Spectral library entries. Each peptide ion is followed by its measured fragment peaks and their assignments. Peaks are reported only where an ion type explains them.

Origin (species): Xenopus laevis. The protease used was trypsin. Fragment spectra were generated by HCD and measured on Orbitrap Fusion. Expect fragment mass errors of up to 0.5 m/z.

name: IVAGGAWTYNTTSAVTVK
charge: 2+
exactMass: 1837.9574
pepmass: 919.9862
ms2:
  - {mz: 129.1, intensity: 41, label: "y(1)-H2O"}
  - {mz: 147.0, intensity: 31, label: "y(1)"}
  - {mz: 159.1, intensity: 25, label: "imm W"}
  - {mz: 185.2, intensity: 80, label: "a(2)"}
  - {mz: 213.2, intensity: 70, label: "b(2)"}
  - {mz: 229.2, intensity: 16, label: "y(2)-NH3"}
  - {mz: 284.1, intensity: 18, label: "b(3)"}
  - {mz: 347.2, intensity: 45, label: "y(3)"}
  - {mz: 370.1, intensity: 48, label: "a(5)"}
  - {mz: 398.3, intensity: 25, label: "b(5)"}
  - {mz: 441.2, intensity: 31, label: "a(6)"}
  - {mz: 446.1, intensity: 18, label: "y(4)"}
  - {mz: 469.2, intensity: 31, label: "b(6)"}
  - {mz: 517.3, intensity: 19, label: "y(5)"}
  - {mz: 542.3, intensity: 30, label: "y(10) 2+"}
  - {mz: 604.3, intensity: 20, label: "y(6)"}
  - {mz: 655.3, intensity: 15, label: "b(7)"}
  - {mz: 705.3, intensity: 20, label: "y(7)"}
  - {mz: 789.4, intensity: 14, label: "y(8)-NH3"}
  - {mz: 806.5, intensity: 32, label: "y(8)"}
  - {mz: 1083.6, intensity: 63, label: "y(10)"}
  - {mz: 1084.6, intensity: 51, label: "y(10) iso1"}
  - {mz: 1184.6, intensity: 100, label: "y(11)"}
  - {mz: 1185.6, intensity: 64, label: "y(11) iso1"}
  - {mz: 1370.6, intensity: 62, label: "y(12)"}
  - {mz: 1371.7, intensity: 60, label: "y(12) iso1"}
  - {mz: 1441.8, intensity: 16, label: "y(13)"}
  - {mz: 1442.7, intensity: 15, label: "y(13) iso1"}
  - {mz: 1498.8, intensity: 16, label: "y(14)"}
  - {mz: 1626.8, intensity: 30, label: "y(16)"}
  - {mz: 1627.8, intensity: 21, label: "y(16) iso1"}
Est. probability: 99%